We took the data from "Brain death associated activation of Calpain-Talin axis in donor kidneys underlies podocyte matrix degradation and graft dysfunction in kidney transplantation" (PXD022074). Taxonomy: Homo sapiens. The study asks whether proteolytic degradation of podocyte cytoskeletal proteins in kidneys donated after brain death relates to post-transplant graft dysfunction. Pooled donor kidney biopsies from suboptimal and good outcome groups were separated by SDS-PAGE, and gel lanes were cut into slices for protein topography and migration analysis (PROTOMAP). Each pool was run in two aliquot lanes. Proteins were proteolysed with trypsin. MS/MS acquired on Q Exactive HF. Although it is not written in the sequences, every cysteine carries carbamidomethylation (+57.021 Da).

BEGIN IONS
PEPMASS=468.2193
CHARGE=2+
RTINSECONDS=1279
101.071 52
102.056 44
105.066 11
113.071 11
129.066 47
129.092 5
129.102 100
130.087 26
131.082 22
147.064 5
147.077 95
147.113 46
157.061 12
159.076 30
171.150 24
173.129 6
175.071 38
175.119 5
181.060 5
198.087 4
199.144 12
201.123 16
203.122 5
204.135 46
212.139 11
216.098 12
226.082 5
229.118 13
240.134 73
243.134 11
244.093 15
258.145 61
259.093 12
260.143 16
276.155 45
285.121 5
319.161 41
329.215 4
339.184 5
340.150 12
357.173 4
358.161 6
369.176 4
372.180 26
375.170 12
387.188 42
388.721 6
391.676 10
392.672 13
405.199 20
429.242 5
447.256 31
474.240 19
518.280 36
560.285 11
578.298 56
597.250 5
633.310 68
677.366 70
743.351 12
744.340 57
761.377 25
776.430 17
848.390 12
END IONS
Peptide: SSQDLEEK
Confidence: firm, 99%
PTMs: none | Formula: C37H62N10O18 | Calculated monoisotopic mass: 934.4244 Da | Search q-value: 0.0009 | Protein match: 2-oxoglutarate dehydrogenase-like, mitochondrial (OGDHL, Q9ULD0) | Position in protein: 903-910 | Organism: Homo sapiens | Observed mass: 934.424 Da | Stretches of unproven order: none
Peak labels: immonium Q (101.071) | immonium E (102.056) | y1-H2O (129.102) | y1-NH3 (130.087) | a2 (147.077) | y1 (147.113) | b2-H2O (157.061) | b2 (175.071) | y2-H2O (258.145) | y2 (276.155) | b3-H2O (285.121) | int DLE-H2O (340.150) | int DLE (358.161) | y6-H2O 2+ (372.180) | y3-H2O (387.188) | y3 (405.199) | y4 (518.280) | y5 (633.310) | y6-H2O (743.351) | y6-NH3 (744.340) | y6 (761.377) | y7 (848.390)
Probably co-isolated: GTVVMKDGK, 2+, precursor 467.76. Ions: b2 (159.076) | y2 (204.135) | y3 (319.161) | y4 (447.256) | y5 (578.298) | y6 (677.366) | y7 (776.430)